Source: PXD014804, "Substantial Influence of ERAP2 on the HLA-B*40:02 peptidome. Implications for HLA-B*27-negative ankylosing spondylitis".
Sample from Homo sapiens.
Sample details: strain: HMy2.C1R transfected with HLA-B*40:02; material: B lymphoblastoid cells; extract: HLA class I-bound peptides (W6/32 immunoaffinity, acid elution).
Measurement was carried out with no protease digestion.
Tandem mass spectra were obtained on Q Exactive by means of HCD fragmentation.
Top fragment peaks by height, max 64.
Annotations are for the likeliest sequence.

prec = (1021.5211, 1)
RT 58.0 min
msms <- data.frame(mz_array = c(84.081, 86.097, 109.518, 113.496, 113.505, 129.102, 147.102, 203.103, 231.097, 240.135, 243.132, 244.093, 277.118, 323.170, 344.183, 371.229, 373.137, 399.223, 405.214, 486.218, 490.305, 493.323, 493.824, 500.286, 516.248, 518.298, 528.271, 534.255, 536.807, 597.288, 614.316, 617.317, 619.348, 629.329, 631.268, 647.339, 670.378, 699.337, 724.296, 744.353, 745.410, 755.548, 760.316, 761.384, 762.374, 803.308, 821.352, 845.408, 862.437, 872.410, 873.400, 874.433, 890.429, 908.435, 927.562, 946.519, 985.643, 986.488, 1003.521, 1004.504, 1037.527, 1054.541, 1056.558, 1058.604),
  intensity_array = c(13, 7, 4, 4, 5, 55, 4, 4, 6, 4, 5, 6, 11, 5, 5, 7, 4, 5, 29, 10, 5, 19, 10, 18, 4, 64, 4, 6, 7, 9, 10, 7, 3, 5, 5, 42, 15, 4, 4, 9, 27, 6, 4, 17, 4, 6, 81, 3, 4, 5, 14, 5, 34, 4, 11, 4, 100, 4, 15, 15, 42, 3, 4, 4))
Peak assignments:
617.317	y5
745.410	y6 +K
277.118	b2 +FE
405.214	b3 +K
518.298	b4 +I
647.339	b5 +E
761.384	b6 +N
890.429	b7 +E
243.132	y2-H2O
486.218	y4-H2O
500.286	b4-H2O
629.329	b5-H2O
744.353	b6-NH3
872.410	b7-H2O
873.400	b7-NH3
490.305	a4
619.348	a5
862.437	a7
1004.504	parent-NH3
371.229	int EKI
373.137	int ENE
84.081	imm. K-NH3
86.097	imm. L/I
Peptide: FEKIENEL
P(correct): 0.99
Modifications: none; Theoretical neutral mass: 1020.5128 Da; Error: +1.0 ppm; Share of listed intensity explained: 41%; Backbone bonds with an ion: 6 of 7; Protein match: V-type proton ATPase 116 kDa subunit a 1 (ATP6V0A1, Q93050); Protein positions: 101-108; Taxon: Homo sapiens; Precursor neutral mass: 1020.514 Da; Order taken from the database: F1-E2